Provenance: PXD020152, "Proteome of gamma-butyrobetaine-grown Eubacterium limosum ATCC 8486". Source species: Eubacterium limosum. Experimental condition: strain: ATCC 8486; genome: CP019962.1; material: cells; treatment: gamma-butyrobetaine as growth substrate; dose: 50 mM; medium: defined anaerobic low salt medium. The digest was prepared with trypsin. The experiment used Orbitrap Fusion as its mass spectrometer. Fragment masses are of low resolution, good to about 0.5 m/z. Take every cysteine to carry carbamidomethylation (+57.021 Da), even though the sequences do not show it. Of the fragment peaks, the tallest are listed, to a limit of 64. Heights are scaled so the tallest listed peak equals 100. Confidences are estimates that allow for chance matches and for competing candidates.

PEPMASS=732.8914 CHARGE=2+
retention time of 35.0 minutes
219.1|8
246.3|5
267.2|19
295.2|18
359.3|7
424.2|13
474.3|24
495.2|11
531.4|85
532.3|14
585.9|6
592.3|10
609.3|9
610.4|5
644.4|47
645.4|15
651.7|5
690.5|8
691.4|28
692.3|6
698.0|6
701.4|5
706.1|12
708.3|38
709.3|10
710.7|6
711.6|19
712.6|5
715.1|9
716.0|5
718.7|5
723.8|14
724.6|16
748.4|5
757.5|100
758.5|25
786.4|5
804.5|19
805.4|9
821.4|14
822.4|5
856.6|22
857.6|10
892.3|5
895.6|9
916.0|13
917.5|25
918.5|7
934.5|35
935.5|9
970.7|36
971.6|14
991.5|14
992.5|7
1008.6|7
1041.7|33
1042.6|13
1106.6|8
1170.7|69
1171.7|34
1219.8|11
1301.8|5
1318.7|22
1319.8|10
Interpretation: YMEANVLLGDIVK - 0.99
Elemental formula: C66H109N15O20S | Theoretical neutral mass: 1463.7694 Da | Precursor error: -0.8 ppm | Matched intensity: 86% | Backbone bonds with an ion: 12 of 12 | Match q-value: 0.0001
Fragment assignments: y2 at 246.3; a2 at 267.2; b2 at 295.2; y3 at 359.3; b3 at 424.2; y4 at 474.3; b4 at 495.2; y5 at 531.4; y5 isotope at 532.3; y11++ at 585.9; b5-NH3 at 592.3; b5 at 609.3; y6 at 644.4; y6 isotope at 645.4; y12++ at 651.7; b6-H2O at 690.5; b6-NH3 at 691.4; b6-NH3 isotope at 692.3; b6 at 708.3; b6 isotope at 709.3; p-H2O++ at 723.8; y7 at 757.5; y7 isotope at 758.5; b7-NH3 at 804.5; b7-NH3 isotope at 805.4; b7 at 821.4; b7 isotope at 822.4; y8 at 856.6; y8 isotope at 857.6; b8-NH3 at 917.5; b8-NH3 isotope at 918.5; b8 at 934.5; b8 isotope at 935.5; y9 at 970.7; y9 isotope at 971.6; b9 at 991.5; b9 isotope at 992.5; y10 at 1041.7; y10 isotope at 1042.6; b10 at 1106.6; y11 at 1170.7; y11 isotope at 1171.7; b11 at 1219.8; b12 at 1318.7; b12 isotope at 1319.8